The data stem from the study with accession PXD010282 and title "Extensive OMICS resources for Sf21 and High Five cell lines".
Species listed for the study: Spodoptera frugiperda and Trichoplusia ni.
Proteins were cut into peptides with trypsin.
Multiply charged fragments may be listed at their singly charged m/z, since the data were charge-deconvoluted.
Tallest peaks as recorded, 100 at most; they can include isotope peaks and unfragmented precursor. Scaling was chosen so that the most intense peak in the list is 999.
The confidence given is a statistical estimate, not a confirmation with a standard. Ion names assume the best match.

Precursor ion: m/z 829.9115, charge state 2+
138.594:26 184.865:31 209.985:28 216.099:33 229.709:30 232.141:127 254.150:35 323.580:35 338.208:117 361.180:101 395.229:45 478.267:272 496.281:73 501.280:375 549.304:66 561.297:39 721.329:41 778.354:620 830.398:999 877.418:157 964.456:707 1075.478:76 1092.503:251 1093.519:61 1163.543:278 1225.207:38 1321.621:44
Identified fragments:
- 964.456: y9
- 778.354: y7
- 1163.543: y11
- 478.267: b5-H2O
- 1092.503: y10
- 877.418: y8
- 232.141: y2
- 338.208: b3
- 361.180: y3
- 1075.478: y10-NH3
- 496.281: b5
- 549.304: b6-H2O
- 395.229: b4
- 1321.621: y13
- 721.329: y6
- 561.297: y5
- 216.099: int(QS)
Suggested sequence: (pyro)-EILGTAQSVGC(cam)TVEGR 75%